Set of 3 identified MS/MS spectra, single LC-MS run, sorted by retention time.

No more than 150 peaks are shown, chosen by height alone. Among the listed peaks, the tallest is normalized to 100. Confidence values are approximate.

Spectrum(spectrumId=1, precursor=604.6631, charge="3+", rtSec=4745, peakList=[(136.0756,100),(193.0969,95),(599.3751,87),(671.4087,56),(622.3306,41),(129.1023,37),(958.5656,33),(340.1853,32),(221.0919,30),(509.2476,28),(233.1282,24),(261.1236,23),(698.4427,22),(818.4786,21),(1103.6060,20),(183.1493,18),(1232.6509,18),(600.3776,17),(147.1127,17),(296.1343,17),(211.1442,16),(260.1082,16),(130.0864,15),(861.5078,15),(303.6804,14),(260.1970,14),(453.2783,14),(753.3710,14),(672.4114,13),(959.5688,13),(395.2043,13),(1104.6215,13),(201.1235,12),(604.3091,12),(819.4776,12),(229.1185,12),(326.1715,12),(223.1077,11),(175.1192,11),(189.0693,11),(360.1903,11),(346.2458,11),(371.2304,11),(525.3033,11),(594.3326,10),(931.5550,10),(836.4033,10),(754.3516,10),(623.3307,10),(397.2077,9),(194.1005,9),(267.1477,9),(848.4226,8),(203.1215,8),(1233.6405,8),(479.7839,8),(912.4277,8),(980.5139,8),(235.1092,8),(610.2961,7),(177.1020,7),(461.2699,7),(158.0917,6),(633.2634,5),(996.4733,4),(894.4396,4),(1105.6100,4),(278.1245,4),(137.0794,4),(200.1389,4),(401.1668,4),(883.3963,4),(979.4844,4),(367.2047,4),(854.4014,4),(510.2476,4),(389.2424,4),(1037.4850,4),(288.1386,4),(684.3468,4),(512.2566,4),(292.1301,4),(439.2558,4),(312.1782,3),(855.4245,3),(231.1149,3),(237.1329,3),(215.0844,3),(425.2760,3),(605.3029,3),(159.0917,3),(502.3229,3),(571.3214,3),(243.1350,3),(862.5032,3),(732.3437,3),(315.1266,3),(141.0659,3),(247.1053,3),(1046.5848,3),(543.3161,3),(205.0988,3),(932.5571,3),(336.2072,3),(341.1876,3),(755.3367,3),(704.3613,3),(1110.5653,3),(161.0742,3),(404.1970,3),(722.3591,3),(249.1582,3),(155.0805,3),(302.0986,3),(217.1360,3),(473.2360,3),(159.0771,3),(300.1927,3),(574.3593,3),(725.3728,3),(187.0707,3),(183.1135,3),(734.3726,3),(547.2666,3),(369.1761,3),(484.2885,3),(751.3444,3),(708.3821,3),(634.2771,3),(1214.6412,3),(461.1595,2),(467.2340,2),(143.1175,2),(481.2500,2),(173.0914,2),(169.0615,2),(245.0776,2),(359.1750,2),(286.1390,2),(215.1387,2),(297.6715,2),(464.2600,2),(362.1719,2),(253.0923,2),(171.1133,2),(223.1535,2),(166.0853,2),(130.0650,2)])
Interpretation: ASHVNIMTPYVPLELK - 0.99
Labelled peaks: 136.0756 immonium Y; 599.3751 y5+; 622.3306 b6+; 129.1023 y1-H2O+; 958.5656 y8+; 340.1853 internal-PLE; 509.2476 b5+; 698.4427 y6+; 600.3776 y5+ M+1; 147.1127 y1+; 296.1343 b3+; 130.0864 y1-NH3+; 861.5078 y7+; 260.1970 y2+; 753.3710 b7+; 959.5688 y8+ M+1; 395.2043 b4+; 360.1903 internal-PYV; 371.2304 y3-H2O+; 594.3326 a6+; 836.4033 b8-H2O+; 623.3307 b6+ M+1; 479.7839 y8++; 278.1245 b3-H2O+; 137.0794 immonium Y M+1; 510.2476 b5+ M+1; 389.2424 y3+; 439.2558 internal-VPLE; 502.3229 y4+; 141.0659 b2-H2O+; 341.1876 internal-PLE M+1; 159.0771 b2+; 300.1927 y5++; 725.3728 a7+; 467.2340 b9-H2O++; 481.2500 a5+; 359.1750 internal-NIM; 464.2600 internal-HVNI; 362.1719 internal-TPY

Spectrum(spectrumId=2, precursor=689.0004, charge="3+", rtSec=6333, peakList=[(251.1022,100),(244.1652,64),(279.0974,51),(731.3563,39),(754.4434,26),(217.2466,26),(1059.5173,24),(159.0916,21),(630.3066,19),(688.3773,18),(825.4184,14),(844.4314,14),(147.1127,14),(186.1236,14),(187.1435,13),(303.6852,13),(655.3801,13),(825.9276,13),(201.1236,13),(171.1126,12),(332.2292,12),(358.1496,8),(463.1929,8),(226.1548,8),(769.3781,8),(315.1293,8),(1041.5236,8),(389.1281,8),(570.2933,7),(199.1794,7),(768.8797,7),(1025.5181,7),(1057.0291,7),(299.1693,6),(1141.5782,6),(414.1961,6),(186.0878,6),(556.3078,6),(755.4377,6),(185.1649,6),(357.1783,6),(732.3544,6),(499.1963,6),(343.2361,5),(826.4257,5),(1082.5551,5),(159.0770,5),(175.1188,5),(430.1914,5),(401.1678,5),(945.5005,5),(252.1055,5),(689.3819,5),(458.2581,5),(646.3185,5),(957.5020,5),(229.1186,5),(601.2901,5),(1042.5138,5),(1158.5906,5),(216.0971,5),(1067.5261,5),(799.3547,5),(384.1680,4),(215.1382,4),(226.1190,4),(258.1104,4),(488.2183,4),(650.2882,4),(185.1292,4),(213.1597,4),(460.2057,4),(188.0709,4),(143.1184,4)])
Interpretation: DYISANGWVNTLTGDDVPK - 0.99
Labelled peaks: 251.1022 a2+; 244.1652 y2+; 279.0974 b2+; 731.3563 y7+; 1059.5173 y10+; 159.0916 immonium W; 630.3066 y6+; 844.4314 y8+; 147.1127 y1+; 187.1435 internal-TL-CO; 201.1236 internal-IS; 358.1496 internal-NGW; 226.1548 y2-H2O+; 1041.5236 y10-H2O+; 389.1281 internal-TGDD; 1141.5782 y11-NH3+; 186.0878 internal-AN; 357.1783 y7-H2O++; 732.3544 y7+ M+1; 343.2361 y3+; 159.0770 internal-SA; 945.5005 y9+; 252.1055 a2+ M+1; 458.2581 y4+; 1042.5138 y10-NH3+; 1158.5906 y11+; 216.0971 internal-NT; 215.1382 internal-TL

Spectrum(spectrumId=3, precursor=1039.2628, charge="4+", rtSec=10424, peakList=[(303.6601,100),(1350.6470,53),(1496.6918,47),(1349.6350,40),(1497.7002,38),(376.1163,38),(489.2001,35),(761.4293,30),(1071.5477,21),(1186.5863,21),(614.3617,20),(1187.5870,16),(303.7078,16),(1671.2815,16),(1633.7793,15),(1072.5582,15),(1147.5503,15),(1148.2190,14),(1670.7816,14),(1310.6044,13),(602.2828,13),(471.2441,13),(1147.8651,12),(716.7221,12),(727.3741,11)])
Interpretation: LIMDEIVADSNLIYRDLVFGNEHFYDYFFAASPIR - 0.90
Labelled peaks: 1350.6470 y11+ M+1; 1496.6918 y12+; 1349.6350 y11+; 1497.7002 y12+ M+1; 376.1163 internal-MDE; 489.2001 internal-IMDE; 761.4293 y7+; 1071.5477 y9+; 1186.5863 y10+; 614.3617 y6+; 1187.5870 y10+ M+1; 1671.2815 y28++ M+1; 1633.7793 y13+; 1072.5582 y9+ M+1; 1670.7816 y28++; 602.2828 b5+

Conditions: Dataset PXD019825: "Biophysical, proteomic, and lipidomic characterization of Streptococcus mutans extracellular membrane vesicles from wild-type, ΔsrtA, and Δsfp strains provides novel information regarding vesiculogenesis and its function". The material is from Streptococcus mutans serotype C. The sample: material: cytoplasmic membrane; medium: Terleckyj defined medium; genotype: wild type. The digest was prepared with trypsin. What were the spectra measured on? Q Exactive HF.